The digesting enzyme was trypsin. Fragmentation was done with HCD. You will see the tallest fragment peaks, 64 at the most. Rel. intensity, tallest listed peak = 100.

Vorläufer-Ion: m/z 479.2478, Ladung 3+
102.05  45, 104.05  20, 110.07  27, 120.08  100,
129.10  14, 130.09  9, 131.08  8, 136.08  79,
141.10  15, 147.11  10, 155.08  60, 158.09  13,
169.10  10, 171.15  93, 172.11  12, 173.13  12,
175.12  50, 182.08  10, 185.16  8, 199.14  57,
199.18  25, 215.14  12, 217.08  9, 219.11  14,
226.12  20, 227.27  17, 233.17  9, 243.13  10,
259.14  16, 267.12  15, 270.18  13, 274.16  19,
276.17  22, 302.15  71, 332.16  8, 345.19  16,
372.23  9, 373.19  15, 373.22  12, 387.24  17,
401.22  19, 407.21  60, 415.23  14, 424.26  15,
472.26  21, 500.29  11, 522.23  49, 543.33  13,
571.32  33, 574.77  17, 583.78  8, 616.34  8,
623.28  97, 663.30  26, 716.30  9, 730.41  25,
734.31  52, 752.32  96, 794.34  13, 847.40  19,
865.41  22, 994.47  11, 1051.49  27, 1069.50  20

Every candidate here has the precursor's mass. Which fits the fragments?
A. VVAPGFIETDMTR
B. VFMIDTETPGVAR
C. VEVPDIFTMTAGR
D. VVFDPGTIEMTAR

Answer A: VVAPGFIETDMTR.

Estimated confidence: high
Identified fragments:
175.12: y1
276.17: y2
407.21: y3
522.23: y4
623.28: y5
752.32: y6
865.41: y7
1069.50: y9
583.78: y10++
199.14: b2
270.18: b3
424.26: b5
571.32: b6
158.09: y1-NH3
259.14: y2-NH3
734.31: y6-H2O
847.40: y7-H2O
994.47: y8-H2O
1051.49: y9-H2O
574.77: y10-H2O++
171.15: a2
543.33: a6
141.10: internal-AP-CO
155.08: internal-PG
169.10: internal-AP
215.14: internal-IE-CO
217.08: internal-TD
226.12: internal-APG
243.13: internal-IE
302.15: internal-PGF
373.19: internal-APGF
415.23: internal-PGFI
102.05: imm. E
104.05: imm. M
120.08: imm. F